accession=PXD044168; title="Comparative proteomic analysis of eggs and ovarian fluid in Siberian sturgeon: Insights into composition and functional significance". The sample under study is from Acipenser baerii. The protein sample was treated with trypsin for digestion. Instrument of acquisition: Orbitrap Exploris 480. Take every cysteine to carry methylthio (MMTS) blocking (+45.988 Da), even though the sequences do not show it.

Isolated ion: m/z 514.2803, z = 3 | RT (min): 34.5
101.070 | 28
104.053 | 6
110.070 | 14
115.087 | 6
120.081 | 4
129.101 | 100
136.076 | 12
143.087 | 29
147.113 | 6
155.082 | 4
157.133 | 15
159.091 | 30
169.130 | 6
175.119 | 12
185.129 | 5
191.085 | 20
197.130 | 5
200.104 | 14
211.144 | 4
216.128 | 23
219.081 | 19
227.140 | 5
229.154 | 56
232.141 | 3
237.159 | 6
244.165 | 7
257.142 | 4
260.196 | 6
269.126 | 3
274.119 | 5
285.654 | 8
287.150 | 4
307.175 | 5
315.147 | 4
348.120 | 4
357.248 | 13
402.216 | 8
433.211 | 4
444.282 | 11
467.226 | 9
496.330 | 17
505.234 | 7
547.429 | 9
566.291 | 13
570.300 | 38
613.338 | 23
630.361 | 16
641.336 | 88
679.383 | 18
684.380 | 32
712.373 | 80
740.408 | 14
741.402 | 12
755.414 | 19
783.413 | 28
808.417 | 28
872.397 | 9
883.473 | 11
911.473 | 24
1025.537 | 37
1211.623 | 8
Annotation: 229.154 [y2 +PL]; 357.248 [y3 +K]; 444.282 [y4 +S]; 630.361 [y5 +W]; 257.142 [b4++]; 570.300 [b5 +G]; 285.654 [b5++]; 641.336 [b6 +A]; 712.373 [b7 +A]; 783.413 [b8 +A]; 911.473 [b9 +Q]; 211.144 [y2-H2O]; 613.338 [y5-NH3]; 740.408 [y6-H2O]; 883.473 [y8-NH3]; 684.380 [a7]; 755.414 [a8]; 200.104 [internal AQ]; 274.119 [internal WS]; 287.150 [internal QW-CO]; 315.147 [internal QW]; 402.216 [internal WSK]; 101.070 [imm(Q)]; 159.091 [imm(W)]
Proposed peptide: RLQDGAAAQWSKPL [near certain, 99%]
Modifications: none
Calculated mass: 1539.8158 Da
Mass error: +2.1 ppm
Explained intensity: 53%
Backbone bonds with an ion: 9 of 13
Cleavage: one end was not made by the enzyme